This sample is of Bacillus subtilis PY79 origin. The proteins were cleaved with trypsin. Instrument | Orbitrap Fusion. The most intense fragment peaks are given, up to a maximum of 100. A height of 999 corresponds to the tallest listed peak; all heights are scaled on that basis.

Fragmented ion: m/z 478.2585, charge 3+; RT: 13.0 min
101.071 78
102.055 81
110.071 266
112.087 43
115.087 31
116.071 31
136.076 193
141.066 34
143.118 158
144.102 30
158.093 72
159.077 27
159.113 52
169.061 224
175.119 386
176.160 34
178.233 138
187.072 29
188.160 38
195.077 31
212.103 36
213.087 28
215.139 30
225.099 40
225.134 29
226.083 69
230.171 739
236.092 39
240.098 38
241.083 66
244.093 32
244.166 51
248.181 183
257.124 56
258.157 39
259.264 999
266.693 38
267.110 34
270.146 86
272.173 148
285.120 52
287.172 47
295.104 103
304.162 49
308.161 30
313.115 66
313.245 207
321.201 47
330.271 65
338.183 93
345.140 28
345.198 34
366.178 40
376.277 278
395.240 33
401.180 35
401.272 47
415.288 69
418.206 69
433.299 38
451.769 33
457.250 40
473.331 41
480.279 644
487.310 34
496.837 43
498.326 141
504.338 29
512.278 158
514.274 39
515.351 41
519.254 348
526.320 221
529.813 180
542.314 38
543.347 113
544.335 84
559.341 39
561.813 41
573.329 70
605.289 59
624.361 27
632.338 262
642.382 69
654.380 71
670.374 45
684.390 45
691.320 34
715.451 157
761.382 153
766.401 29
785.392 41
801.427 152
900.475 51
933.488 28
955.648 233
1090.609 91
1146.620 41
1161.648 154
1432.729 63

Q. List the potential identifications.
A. EGK(tmt)QEITNER, 0.99

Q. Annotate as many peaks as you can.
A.
ion	m/z
imm(Q)	101.071
a1	102.055
imm(R-NH3)	112.087
y1-NH3	158.093
a2	159.077
b2-H2O	169.061
y1	175.119
b2	187.072
cleaved tag	230.171
y2	304.162
y5-NH3^2	308.161
internal-TNE	345.140
y3-NH3	401.180
y3	418.206
y4	519.254
b3-H2O	526.320
internal-GK(tmt)Q	543.347
b3	544.335
y5	632.338
b4-H2O	654.380
y6	761.382
b5	801.427

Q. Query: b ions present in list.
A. b2, b3 and b5.

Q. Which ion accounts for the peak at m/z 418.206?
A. m/z 418.206 = y3; the last 3 residues (NER), charge 1+.

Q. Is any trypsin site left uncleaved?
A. Yes: after K3 (1 in all).